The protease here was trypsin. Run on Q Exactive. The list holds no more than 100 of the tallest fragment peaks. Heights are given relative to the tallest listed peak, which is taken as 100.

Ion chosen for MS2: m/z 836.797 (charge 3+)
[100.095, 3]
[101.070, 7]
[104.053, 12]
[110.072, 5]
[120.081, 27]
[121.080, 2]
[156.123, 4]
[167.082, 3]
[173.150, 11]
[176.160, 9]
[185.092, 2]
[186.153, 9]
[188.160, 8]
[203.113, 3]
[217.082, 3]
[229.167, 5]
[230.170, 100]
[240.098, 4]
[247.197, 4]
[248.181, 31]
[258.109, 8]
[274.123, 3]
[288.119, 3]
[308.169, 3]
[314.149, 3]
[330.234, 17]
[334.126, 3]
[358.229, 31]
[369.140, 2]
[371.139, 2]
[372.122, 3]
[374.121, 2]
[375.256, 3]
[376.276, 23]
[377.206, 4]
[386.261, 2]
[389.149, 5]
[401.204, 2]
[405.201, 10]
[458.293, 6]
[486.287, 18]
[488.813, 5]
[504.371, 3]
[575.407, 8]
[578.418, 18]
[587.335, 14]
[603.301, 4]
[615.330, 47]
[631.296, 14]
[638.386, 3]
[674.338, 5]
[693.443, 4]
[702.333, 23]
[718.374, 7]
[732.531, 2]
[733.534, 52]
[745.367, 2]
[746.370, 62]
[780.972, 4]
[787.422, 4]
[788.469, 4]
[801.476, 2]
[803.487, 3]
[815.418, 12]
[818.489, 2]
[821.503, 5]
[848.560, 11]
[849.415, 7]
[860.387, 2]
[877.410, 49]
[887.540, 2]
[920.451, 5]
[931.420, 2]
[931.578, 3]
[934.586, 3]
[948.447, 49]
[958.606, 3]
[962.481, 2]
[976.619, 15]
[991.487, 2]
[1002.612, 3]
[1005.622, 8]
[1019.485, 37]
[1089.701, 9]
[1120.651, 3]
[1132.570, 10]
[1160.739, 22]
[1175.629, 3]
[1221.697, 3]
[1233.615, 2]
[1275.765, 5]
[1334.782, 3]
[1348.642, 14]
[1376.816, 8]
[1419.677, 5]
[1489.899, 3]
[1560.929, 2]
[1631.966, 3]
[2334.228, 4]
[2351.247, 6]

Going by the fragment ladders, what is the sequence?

The neutral mass of the precursor (m/z 836.797, 3+) is 2507.369 Da.

y ladder from the C-terminus, baseline water + proton = 19.018:
y1 376.276: +357.258 = K(+229.16)
y2 733.534: +357.258 = K(+229.16)
y3 848.560: +115.026 = D
y4 976.619: +128.059 = Q
y5 1089.701: +113.082 = L/I
y6 1160.739: +71.038 = A
y7 1275.765: +115.026 = D
y8 1376.816: +101.051 = T
y9 1489.899: +113.083 = L/I
y10 1560.929: +71.030 = A
y11 1631.966: +71.037 = A
End of the y ladder to MH+: 876.41 = an unread stretch

Start at 1.007 (a proton) and follow the b series from the N-terminus:
b1 358.229: +357.222 = Q with the terminal +229.16
b2 486.287: +128.058 = Q
b3 615.330: +129.043 = E
b4 746.370: +131.040 = M
b5 877.410: +131.040 = M
b6 948.447: +71.037 = A
b7 1019.485: +71.038 = A
b8 1132.570: +113.085 = L/I
b9 1233.615: +101.045 = T
b10 1348.642: +115.027 = D
b11 1419.677: +71.035 = A

Match = [TMT6plex]-QQEMMAALTDAIQDK[TMT6plex]K[TMT6plex], mass (calc.) = 2507.370 Da. Note that the steps do not separate L from I.

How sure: 0.99
Fragment ions: tag ion (230.170); b4 (746.370); y2 (733.534); b5 (877.410); b6 (948.447); b3 (615.330); b7 (1019.485); b1 (358.229); y1 (376.276); y6 (1160.739); b2 (486.287); a1 (330.234); y4 (976.619); a3 (587.335); b10 (1348.642); immonium M (104.053); y3 (848.560); b8 (1132.570); y5 (1089.701); int. QE (258.109); y8 (1376.816); a5 (849.415); a4 (718.374); immonium Q (101.070); a2 (458.293); a6 (920.451); b11 (1419.677); y7 (1275.765); int. QEM (389.149); y4 2+ (488.813); int. QE-H2O (240.098); y10 2+ (780.972); y9 (1489.899); int. TDA (288.119); int. MAA (274.123); int. TD (217.082); y4-H2O (958.606); int. MMA (334.126); y11 (1631.966); y7 2+ (638.386); int. ALTD (401.204); b9 (1233.615); y10 (1560.929); b5-NH3 (860.387); a7 (991.487); int. QEM-H2O (371.139); b6-NH3 (931.420)